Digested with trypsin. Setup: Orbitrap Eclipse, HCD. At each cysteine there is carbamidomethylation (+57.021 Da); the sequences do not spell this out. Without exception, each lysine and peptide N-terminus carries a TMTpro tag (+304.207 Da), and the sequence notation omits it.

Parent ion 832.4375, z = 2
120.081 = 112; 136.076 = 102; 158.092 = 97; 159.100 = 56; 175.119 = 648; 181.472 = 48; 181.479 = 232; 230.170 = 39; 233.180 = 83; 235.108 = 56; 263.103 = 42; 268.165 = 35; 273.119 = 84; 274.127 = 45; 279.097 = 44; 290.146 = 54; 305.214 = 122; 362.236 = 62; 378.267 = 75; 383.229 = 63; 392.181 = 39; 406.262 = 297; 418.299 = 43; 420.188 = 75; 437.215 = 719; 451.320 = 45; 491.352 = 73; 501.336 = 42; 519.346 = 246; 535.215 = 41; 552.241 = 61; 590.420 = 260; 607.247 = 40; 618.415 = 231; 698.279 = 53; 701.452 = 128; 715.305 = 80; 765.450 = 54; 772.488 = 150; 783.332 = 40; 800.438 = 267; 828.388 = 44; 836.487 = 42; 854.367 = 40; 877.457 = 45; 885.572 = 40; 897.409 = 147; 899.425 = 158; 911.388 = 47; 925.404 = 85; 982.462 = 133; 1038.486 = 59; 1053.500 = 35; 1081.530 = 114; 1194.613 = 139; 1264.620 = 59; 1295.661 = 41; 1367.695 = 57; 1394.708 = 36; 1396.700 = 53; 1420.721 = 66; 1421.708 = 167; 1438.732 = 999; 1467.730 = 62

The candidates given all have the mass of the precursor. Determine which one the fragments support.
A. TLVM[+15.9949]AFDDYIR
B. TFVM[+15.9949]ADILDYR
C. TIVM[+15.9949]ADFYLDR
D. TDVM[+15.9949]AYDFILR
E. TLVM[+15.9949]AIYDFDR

E fits best.

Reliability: 99%
Matched peaks: y1 175.12; y2 290.15; y3 437.22; y4 552.24; y5 715.31; y6 828.39; y7 899.43; b1 406.26; b2 519.35; b3 618.42; b4 765.45; b5 836.49; y1-NH3 158.09; y2-NH3 273.12; y3-NH3 420.19; y4-NH3 535.22; y5-NH3 698.28; y8-CH4SO 982.46; y9-CH4SO 1081.53; y10-CH4SO 1194.61; b2-H2O 501.34; b4-CH4SO 701.45; b5-CH4SO 772.49; b6-CH4SO 885.57; a1 378.27; a2 491.35; a3 590.42; precursor-CH4SO++ 800.44; internal DF-CO 235.11; internal DF 263.10; internal YD 279.10; internal IYD 392.18; immonium F 120.08; immonium Y 136.08; intact tag 305.21